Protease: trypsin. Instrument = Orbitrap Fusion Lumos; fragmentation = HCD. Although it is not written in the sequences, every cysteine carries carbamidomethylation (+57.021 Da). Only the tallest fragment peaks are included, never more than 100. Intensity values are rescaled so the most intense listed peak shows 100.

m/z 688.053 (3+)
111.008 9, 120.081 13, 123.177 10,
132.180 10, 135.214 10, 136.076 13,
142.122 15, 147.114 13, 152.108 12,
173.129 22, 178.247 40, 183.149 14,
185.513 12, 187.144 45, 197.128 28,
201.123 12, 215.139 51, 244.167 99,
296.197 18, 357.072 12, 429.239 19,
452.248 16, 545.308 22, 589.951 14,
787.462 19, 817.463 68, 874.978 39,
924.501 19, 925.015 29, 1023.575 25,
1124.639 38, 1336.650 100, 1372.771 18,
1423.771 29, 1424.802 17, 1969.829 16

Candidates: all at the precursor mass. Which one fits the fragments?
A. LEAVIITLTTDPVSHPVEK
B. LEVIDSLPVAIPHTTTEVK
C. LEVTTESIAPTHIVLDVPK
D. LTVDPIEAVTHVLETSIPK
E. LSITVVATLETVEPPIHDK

Select D (LTVDPIEAVTHVLETSIPK).

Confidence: 99%
Peak identities: y(2) 244.167 | y(15)^2+ 817.463 | b(2) 215.139 | a(2) 187.144 | y(16)^2+ 874.978 | y(10) 1124.639 | y(13) 1423.771 | b(2)-H2O 197.128 | y(9) 1023.575 | internal TV-CO 173.129 | y(7) 787.462 | b(4) 429.239 | y(17)^2+ 924.501 | b(3)-H2O 296.197 | y(1) 147.114 | internal TV 201.123